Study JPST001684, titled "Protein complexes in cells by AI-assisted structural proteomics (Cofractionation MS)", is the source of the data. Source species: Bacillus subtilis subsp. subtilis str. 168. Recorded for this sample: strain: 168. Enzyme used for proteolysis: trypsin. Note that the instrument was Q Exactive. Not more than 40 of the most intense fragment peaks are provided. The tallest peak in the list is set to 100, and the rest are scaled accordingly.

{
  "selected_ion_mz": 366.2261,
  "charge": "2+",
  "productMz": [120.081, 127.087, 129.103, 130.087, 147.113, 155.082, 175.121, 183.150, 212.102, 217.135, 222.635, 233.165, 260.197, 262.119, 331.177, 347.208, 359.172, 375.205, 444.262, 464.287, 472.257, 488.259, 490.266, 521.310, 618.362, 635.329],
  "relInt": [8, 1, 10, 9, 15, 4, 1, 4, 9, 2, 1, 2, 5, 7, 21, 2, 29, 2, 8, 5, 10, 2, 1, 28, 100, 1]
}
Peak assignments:
147.113	y1
260.197	y2
464.287	y4
521.310	y5
618.362	y6
472.257	b5
129.103	y1-H2O
130.087	y1-NH3
183.150	a2
444.262	a5
127.087	internal PG-CO
155.082	internal PG
212.102	internal PGG
262.119	internal GGF
359.172	internal PGGF
375.205	internal GGFI
120.081	imm. F
Candidate sequences:
* IPGGFIK | 0.99
Modified residues: none
Molecular formula: C36H58N8O8
Theoretical neutral mass: 730.4378 Da
Intensity explained: 88%
Cleavages seen: 5 of 6
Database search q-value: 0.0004
From protein: Polyribonucleotide nucleotidyltransferase (pnp, P50849)
Stretches of unproven order: G4-F5